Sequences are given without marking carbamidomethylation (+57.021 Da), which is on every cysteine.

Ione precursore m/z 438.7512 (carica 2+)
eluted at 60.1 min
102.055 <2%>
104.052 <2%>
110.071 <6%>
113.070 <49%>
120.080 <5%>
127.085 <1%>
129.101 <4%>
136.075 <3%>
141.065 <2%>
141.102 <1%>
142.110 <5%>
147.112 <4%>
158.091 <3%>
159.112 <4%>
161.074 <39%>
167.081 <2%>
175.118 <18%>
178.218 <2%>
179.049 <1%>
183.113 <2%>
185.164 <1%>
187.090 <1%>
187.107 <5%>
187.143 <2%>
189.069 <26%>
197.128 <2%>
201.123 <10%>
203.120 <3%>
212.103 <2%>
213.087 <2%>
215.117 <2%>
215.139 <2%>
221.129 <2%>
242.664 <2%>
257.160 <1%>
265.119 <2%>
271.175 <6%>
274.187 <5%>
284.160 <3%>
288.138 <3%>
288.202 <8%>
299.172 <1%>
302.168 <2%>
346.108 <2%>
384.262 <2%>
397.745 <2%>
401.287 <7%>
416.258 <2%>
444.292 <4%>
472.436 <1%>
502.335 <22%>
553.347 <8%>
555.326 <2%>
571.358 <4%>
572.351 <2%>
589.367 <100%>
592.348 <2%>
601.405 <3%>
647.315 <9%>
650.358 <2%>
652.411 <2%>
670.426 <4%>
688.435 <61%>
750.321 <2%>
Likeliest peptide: GMVSTLLR (confidence 99%)
Theoretical neutral mass: 875.4899 Da
Mass error: -2.3 ppm
Intensity explained: 65%
Bonds covered: 6 of 7
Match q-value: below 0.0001
Precursor neutral mass: 875.488 Da
Order taken from the database: G1-M2
Peak assignments: 104.052 is imm(M), 158.091 is y1-NH3, 159.112 is int. VS-CO, 161.074 is a2, 175.118 is y1, 187.107 is int. VS, 187.143 is int. TL-CO, 189.069 is b2, 197.128 is int. TL-H2O, 215.139 is int. TL, 242.664 is y4-H2O++, 271.175 is y2-NH3, 288.138 is b3, 288.202 is y2, 384.262 is y3-NH3, 401.287 is y3, 502.335 is y4, 571.358 is y5-H2O, 589.367 is y5, 670.426 is y6-H2O, 688.435 is y6

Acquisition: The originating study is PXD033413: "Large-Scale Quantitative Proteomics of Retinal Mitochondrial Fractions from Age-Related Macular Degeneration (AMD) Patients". Sample from Homo sapiens. The sample: material: retinal pigment epithelium, organelle-enriched fraction; clinical group: early AMD (Minnesota Grading System stage 2). Enzyme: trypsin. What were the spectra measured on? Orbitrap Fusion Lumos.